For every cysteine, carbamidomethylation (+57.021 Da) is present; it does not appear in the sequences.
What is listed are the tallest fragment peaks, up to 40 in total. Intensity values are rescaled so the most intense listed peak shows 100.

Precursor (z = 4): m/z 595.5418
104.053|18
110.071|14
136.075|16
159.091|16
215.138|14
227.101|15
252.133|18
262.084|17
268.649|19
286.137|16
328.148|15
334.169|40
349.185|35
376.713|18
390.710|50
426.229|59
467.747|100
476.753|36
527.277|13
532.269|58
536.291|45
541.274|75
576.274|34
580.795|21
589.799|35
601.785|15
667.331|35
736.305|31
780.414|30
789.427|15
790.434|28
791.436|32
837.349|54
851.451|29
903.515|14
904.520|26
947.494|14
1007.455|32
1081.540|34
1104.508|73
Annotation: M immonium at 104.05, H immonium at 110.07, W immonium at 159.09, internal IT at 215.14, internal EP at 227.10, internal PPG at 252.13, internal TC at 262.08, b(4)++ at 268.65, internal TEP at 328.15, b(5)++ at 334.17, internal PPPG at 349.19, b(6)++ at 390.71, b(7)++ at 426.23, b(8)-H2O++ at 467.75, b(8)++ at 476.75, b(9)-H2O++ at 532.27, b(4) at 536.29, b(9)++ at 541.27, y(4) at 576.27, b(10)-H2O++ at 580.80, b(10)++ at 589.80, b(5) at 667.33, y(5) at 736.31, b(6) at 780.41, y(6) at 837.35, b(7) at 851.45, y(8) at 1007.46, b(9) at 1081.54, y(9) at 1104.51
What it could be:
#1 RELHMLATEPPPGITCWQDK | near certain, 99%
Explained intensity: 84%; Bonds covered: 12 of 19; Protein: Ubiquitin-conjugating enzyme E2 T (UBE2T, Q9NPD8); Taxon: Homo sapiens; Precursor neutral mass: 2378.138 Da

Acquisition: The sample analysed here came from Homo sapiens. Recorded for this sample: strain: HEK293; material: cells; extract: total proteome; method: SILAC labelling; fraction: 10. The protease here was trypsin. Fragmentation type: HCD.